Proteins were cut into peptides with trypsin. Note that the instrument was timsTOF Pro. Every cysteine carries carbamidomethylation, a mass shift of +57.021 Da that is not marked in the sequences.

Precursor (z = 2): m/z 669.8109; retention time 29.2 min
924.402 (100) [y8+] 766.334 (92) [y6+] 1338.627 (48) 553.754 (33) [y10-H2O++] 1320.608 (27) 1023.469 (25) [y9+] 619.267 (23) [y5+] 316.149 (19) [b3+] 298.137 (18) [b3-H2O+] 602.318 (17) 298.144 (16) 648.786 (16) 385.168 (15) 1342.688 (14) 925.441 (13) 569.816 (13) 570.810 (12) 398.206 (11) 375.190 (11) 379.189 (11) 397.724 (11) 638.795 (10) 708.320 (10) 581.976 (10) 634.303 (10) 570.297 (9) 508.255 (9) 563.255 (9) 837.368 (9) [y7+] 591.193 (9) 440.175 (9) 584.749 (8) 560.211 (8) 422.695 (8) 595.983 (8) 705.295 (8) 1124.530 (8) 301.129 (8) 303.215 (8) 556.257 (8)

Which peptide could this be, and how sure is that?
VDTVSAFEDEAR, 99%